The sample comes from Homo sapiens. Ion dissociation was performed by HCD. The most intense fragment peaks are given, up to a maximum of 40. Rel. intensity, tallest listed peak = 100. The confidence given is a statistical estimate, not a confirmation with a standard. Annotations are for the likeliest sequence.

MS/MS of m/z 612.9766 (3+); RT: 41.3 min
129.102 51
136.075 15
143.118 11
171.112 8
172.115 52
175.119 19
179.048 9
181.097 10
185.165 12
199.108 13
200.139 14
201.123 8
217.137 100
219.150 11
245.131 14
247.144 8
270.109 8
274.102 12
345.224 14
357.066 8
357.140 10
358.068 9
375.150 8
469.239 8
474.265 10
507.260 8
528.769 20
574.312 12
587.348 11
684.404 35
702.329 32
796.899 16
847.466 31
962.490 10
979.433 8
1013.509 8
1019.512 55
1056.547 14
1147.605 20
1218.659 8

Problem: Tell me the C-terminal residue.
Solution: Arginine (R)

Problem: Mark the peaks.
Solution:
175.119,y1
345.224,y3
474.265,y4
587.348,y5
684.404,y6
847.466,y7
962.490,y8
1019.512,y9
1147.605,y10
574.312,y10^2
1218.659,y11
796.899,y15^2
245.131,b2
217.137,a2
143.118,internal AV-CO
171.112,internal AV
200.139,internal AK
201.123,internal LS
274.102,internal SGE
375.150,internal SGET
136.075,imm. Y

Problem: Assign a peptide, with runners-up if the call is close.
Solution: MLSGETAKGDYPLEAVR
Match confidence: high

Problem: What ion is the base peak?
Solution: The peak at m/z 217.137 belongs to a2, i.e. the first 2 residues (ML), charge 1+, minus CO.

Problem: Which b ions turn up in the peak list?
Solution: b2.

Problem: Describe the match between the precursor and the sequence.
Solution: The error is -0.4 ppm relative to the theoretical m/z of 612.9769.

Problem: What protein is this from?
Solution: Pyruvate kinase PKM (PKM, P14618), residues 360 to 376.